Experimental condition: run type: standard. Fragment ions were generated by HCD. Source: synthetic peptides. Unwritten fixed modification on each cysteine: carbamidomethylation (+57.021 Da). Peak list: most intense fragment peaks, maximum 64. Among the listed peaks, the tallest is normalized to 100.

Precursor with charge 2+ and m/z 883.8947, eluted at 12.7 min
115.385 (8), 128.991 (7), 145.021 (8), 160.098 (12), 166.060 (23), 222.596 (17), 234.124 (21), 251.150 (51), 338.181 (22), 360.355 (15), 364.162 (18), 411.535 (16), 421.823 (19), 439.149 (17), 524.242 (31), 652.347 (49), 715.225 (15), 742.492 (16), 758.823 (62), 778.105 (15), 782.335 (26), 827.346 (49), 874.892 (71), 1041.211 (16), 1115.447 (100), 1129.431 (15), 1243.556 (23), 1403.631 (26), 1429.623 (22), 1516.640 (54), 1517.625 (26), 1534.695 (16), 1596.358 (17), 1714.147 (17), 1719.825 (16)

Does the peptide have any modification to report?
No reportable modification.

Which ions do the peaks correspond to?
y3 +CGK at 364.162, y9 at 1115.447, y10 +K at 1243.556, y12 +GE at 1429.623, y13 +S at 1516.640, y13^2 at 758.823, y14^2 +H at 827.346, b2 +IH at 251.150, b3 +S at 338.181, b5 +GE at 524.242, b6 +K at 652.347, b12 at 1403.631, b13^2 +C at 782.335, precursor-18^2 at 874.892

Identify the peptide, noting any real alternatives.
{"IHSGEKPYTCTECGK": "very strong"}

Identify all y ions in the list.
y3, y9, y10, y12, y13 and y14.

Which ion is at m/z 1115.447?
You are looking at y9 at m/z 1115.447, which corresponds to the last 9 residues (PYTCTECGK), charge 1+.